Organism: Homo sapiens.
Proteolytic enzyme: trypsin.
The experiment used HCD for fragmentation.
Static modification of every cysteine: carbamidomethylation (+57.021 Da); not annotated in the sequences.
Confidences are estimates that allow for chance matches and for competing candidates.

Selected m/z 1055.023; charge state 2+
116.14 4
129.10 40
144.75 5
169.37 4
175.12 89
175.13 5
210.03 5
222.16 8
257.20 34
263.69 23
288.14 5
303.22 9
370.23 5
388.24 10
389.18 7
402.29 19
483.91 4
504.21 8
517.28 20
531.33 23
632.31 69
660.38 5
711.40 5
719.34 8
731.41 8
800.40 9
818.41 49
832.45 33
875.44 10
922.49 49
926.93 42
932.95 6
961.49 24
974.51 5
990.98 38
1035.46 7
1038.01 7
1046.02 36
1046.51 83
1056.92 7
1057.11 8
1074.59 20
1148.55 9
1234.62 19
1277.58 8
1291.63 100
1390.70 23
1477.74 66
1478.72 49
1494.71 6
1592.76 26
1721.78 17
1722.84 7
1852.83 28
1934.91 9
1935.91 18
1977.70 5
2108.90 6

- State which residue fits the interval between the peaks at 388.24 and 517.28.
  Here the gap is 129.04, a match for glutamate (E) with its residue mass of 129.04.

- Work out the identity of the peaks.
  175.12 -> y1, 303.22 -> y2, 402.29 -> y3, 531.33 -> y4, 660.38 -> y5, 731.41 -> y6, 832.45 -> y7, 961.49 -> y8, 1074.59 -> y9, 1234.62 -> y10, 1291.63 -> y11, 1390.70 -> y12, 1477.74 -> y13, 1592.76 -> y14, 1721.78 -> y15, 1852.83 -> y16, 926.93 -> y16^2, 990.98 -> y17^2, 257.20 -> b2, 388.24 -> b3, 517.28 -> b4, 632.31 -> b5, 719.34 -> b6, 818.41 -> b7, 875.44 -> b8, 1035.46 -> b9, 1148.55 -> b10, 1277.58 -> b11, 1934.91 -> b17, 370.23 -> b3-18, 800.40 -> b7-18, 1046.02 -> precursor-18^2, 1046.51 -> precursor-17^2, 389.18 -> int. KME, 504.21 -> int. KMED, 1935.91 -> b17 isotope

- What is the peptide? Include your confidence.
  KKMEDSVGCLETAEEVKR - 0.99

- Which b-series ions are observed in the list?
  b2, b3, b4, b5, b6, b7, b8, b9, b10, b11 and b17.

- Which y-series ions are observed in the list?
  y1, y2, y3, y4, y5, y6, y7, y8, y9, y10, y11, y12, y13, y14, y15, y16 and y17.

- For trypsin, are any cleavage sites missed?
  The missed-cleavage count is 3, with no cut after K1, K2 and K17.